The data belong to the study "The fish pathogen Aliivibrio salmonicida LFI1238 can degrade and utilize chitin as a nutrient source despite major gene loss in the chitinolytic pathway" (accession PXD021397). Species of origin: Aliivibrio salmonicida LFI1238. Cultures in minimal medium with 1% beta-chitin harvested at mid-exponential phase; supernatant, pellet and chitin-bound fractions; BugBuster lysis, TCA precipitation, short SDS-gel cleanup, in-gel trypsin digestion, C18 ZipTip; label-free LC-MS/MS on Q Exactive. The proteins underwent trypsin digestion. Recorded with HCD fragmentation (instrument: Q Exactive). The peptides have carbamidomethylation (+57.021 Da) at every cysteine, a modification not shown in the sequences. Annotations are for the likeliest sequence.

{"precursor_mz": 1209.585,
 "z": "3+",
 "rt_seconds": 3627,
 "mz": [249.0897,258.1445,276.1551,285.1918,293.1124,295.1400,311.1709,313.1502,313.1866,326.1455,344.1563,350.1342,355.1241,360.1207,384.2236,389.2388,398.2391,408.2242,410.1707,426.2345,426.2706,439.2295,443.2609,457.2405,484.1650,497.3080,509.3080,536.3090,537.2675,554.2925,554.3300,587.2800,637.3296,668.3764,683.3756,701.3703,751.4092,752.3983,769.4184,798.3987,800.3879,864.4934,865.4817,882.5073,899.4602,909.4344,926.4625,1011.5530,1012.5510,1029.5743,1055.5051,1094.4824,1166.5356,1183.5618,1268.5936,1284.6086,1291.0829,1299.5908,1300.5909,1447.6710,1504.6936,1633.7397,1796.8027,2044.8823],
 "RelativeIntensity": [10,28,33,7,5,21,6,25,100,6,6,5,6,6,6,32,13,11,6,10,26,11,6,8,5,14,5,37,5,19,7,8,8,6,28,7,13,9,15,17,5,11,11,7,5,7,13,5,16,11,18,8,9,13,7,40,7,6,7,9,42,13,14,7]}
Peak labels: 276.16: y2; 389.24: y3; 536.31: y4; 683.38: y5; 798.40: y6; 926.46: y7; 1055.51: y8; 1183.56: y9; 1284.61: y10; 1447.67: y11; 1504.69: y12; 1633.74: y13; 1796.80: y14; 2044.88: y16; 1299.59: y21^2; 313.19: b3; 426.27: b4; 497.31: b5; 554.33: b6; 668.38: b7; 769.42: b8; 882.51: b9; 1029.57: b10; 258.14: y2-18; 909.43: y7-17; 1166.54: y9-17; 1291.08: y21-17^2; 751.41: b8-18; 752.40: b8-17; 864.49: b9-18; 865.48: b9-17; 1011.55: b10-18; 1012.55: b10-17; 285.19: a3; 249.09: internal TM(+15.99); 293.11: internal YE; 295.14: internal PNT-18; 313.15: internal PNT; 344.16: internal AGNT; 350.13: internal YEG; 410.17: internal DFF; 426.23: internal PNTL; 457.24: internal NTLQ; 537.27: internal FFIE; 554.29: internal PNTLQ
What it could be:
1. NVVIAGNTLFPNTLQTM(+15.99)YEGYTQEQDFFIEK [99%]
Calculated monoisotopic mass: 3625.7287 Da
Intensity explained: 85%
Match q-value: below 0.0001
Protein match: Membrane protein, putative phage protein (VSAL_I1921, B6EGM6)
Position in protein: 144-174
Taxon: Aliivibrio salmonicida
Neutral mass: 3625.733 Da
Residues the ladder does not order: N1-V3, P11-Q15, T16-M17, E30-K31